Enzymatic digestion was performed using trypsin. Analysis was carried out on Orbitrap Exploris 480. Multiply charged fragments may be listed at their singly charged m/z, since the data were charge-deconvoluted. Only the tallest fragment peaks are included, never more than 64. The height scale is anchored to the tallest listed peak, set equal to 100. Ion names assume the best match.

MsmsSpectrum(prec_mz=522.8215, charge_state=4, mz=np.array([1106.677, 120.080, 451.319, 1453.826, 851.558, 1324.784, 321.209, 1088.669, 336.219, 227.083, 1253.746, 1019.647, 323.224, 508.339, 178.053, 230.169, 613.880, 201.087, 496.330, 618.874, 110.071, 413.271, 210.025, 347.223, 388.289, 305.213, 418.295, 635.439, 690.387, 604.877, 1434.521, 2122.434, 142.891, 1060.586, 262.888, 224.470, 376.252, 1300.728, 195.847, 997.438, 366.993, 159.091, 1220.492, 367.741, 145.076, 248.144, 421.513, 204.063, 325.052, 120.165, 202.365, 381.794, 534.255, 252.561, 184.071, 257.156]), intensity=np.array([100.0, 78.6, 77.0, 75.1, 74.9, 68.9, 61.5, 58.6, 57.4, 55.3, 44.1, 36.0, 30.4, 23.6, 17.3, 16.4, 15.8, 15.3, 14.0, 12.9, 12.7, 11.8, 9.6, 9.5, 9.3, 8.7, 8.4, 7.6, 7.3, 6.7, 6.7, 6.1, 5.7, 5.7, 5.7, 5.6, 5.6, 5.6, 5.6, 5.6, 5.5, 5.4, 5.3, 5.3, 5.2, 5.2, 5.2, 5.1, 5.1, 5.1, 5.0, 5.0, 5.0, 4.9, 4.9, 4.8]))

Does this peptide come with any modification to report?
Yes. What should be reported: a TMTpro tag on the N-terminus, a TMTpro tag on K1 and a TMTpro tag on K11.

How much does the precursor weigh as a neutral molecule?
2087.257 Da. Working: subtract the proton mass 1.00728 from the m/z, then multiply by 4.

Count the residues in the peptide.
Residue count: 11.

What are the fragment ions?
| m/z | ion |
|---|---|
| 451.319 | y1 |
| 635.439 | y3 |
| 851.558 | b2 |
| 1019.647 | b4 |
| 1106.677 | b5 |
| 1253.746 | b6 |
| 1324.784 | b7 |
| 1453.826 | b8 |
| 1088.669 | b5-H2O |
| 201.087 | int(AE) |
| 120.080 | imm. F |
| 305.213 | tag ion |

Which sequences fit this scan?
1) [TMTpro]-K[TMTpro]NPASFAELAK[TMTpro], high, 99%

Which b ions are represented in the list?
b2, b4, b5, b6, b7 and b8.